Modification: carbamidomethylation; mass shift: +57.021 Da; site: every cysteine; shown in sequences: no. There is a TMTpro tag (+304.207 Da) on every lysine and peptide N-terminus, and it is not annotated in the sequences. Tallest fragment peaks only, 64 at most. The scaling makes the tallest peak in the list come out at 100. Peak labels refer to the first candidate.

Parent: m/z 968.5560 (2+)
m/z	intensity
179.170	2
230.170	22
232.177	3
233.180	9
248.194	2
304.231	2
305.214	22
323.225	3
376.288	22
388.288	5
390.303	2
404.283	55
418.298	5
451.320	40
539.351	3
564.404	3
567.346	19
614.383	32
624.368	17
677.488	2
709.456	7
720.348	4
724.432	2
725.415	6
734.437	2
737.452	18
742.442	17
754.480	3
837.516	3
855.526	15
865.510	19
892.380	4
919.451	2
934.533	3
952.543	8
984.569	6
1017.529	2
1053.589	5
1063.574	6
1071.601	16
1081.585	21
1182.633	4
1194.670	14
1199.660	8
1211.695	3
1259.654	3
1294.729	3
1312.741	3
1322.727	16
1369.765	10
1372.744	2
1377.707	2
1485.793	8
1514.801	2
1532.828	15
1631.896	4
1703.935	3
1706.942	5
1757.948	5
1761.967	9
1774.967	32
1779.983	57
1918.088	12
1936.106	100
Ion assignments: 305.214 [cleaved tag] | 376.288 [a1] | 404.283 [b1] | 451.320 [y1] | 539.351 [a2] | 567.346 [b2] | 614.383 [y2] | 624.368 [b3] | 709.456 [a4] | 724.432 [y3-18] | 725.415 [y3-17] | 737.452 [b4] | 742.442 [y3] | 837.516 [y4-18] | 855.526 [y4] | 865.510 [b5] | 934.533 [b6-18] | 952.543 [b6] | 984.569 [y5] | 1053.589 [y6-18] | 1063.574 [b7-18] | 1071.601 [y6] | 1081.585 [b7] | 1182.633 [y7-17] | 1194.670 [b8] | 1199.660 [y7] | 1294.729 [y8-18] | 1312.741 [y8] | 1322.727 [b9] | 1369.765 [y9] | 1485.793 [b10] | 1532.828 [y10] | 1936.106 [p]
Assignment: VYGLQSELQYK
How sure: 99%
PTMs: only the fixed ones; Monoisotopic mass: 1935.0963 Da; Precursor mass error: +0.6 ppm; Backbone bonds with an ion: 10 of 10; From protein: Nebulin-related-anchoring protein (NRAP, A0A9F2R2M4); Protein positions: 85-95; Taxon: Python bivittatus

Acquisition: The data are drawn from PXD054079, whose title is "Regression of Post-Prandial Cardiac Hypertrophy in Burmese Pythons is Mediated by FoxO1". Species sampled: Python bivittatus. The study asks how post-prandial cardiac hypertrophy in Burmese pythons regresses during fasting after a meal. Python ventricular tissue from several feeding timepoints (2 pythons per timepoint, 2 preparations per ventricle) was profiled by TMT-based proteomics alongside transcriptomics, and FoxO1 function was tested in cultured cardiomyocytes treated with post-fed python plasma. Sample details: material: heart ventricle tissue; mixed: pooled feeding timepoints (TMT multiplex). The sample was digested using trypsin. The measurements were made on Q Exactive HF-X. Where isotope peaks gave a fragment's charge, it was converted to its singly charged m/z.